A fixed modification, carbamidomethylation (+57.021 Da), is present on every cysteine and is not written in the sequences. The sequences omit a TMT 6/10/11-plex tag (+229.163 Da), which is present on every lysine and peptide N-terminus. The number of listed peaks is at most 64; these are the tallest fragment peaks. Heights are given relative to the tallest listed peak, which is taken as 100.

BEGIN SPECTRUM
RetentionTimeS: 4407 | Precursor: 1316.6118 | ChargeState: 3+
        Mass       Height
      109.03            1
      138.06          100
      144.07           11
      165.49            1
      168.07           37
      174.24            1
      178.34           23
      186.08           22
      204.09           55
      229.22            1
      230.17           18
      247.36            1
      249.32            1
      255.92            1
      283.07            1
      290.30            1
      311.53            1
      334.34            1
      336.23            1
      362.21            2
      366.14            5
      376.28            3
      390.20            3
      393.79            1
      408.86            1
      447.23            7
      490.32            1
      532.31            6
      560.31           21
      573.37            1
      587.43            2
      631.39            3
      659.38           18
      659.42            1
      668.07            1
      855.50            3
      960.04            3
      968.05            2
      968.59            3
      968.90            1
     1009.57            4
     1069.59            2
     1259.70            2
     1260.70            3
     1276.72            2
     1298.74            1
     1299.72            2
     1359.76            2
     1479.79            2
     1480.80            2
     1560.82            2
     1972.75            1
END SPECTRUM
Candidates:
1. CGLVPVLAENYNK with an N-glycan of about 2013 Da, composition not settled (90%)
Peak annotations: 138.06: HexNAc fragment, 204.09: HexNAc, 168.07: HexNAc-2H2O, 186.08: HexNAc-H2O, 560.31: b3, 659.38: b4, 230.17: intact tag, 144.07: HexNAc fragment, 447.23: b2, 532.31: a3, 366.14: HexHexNAc, 390.20: b1, 631.39: a4, 968.59: b7, 376.28: y1, 1260.70: y9-17 isotope, 855.50: b6, 1069.59: Y1^2, 968.05: Y0^2, 1276.72: y9, 362.21: a1, 1259.70: y9-17, 490.32: y2

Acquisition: The study covers Homo sapiens and Rattus norvegicus. Enzymatic digestion was performed using trypsin. Setup: Orbitrap Fusion Lumos, HCD.